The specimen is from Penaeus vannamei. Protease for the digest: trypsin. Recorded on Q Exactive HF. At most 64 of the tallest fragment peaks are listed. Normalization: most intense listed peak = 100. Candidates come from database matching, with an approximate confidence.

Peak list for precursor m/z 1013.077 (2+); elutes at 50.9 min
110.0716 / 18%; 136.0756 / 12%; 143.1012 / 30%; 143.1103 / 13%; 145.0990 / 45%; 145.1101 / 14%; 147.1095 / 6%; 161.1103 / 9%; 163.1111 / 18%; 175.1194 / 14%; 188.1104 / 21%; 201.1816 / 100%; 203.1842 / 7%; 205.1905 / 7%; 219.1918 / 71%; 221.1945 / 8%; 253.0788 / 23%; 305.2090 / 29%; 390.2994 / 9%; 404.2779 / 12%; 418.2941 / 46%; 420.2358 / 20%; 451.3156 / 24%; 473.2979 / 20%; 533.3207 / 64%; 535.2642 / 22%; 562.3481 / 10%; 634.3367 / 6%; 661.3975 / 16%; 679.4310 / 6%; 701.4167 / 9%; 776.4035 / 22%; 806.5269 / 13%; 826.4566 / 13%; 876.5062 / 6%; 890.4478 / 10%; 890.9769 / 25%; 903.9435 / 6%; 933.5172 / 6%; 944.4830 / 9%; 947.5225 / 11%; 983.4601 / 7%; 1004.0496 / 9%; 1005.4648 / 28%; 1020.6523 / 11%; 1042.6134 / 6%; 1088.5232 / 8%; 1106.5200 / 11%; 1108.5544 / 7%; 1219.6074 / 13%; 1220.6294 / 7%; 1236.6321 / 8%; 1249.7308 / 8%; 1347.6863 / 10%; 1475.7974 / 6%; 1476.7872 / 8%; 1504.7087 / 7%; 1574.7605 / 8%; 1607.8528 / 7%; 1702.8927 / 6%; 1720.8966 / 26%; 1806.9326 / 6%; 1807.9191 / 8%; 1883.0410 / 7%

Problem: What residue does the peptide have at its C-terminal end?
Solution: Leucine or isoleucine [L/I].

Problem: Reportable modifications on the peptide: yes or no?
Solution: Yes, specifically an iTRAQ 8-plex tag on the N-terminus and an iTRAQ 8-plex tag on K9.

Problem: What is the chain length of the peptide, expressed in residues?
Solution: The peptide has 12 residues.

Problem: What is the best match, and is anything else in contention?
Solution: (itraq8)-LDQDNDTLK(itraq8)ELL [0.99]

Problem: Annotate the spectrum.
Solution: [(806.5269, "y(4)"), (1020.6523, "y(6)"), (1249.7308, "y(8)"), (1607.8528, "y(11)"), (418.2941, "b(1)"), (533.3207, "b(2)"), (776.4035, "b(4)"), (890.4478, "b(5)"), (1005.4648, "b(6)"), (1106.5200, "b(7)"), (1219.6074, "b(8)"), (826.4566, "b(9)^2+"), (890.9769, "b(10)^2+"), (947.5225, "b(11)^2+"), (1475.7974, "y(10)-NH3"), (1088.5232, "b(7)-H2O"), (390.2994, "a(1)"), (1004.0496, "precursor-H2O^2+"), (305.2090, "whole tag")]

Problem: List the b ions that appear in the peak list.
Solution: b1, b2, b4, b5, b6, b7, b8, b9, b10 and b11.

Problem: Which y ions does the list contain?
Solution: y4, y6, y8 and y11.

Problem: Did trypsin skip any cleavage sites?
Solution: Uncut after K9; total 1.

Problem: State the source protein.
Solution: Putative Golgi reassembly-stacking protein 2 (C7M84_010528, A0A423T434), residues 48 to 59 (not unique: other genes encoding it, 2).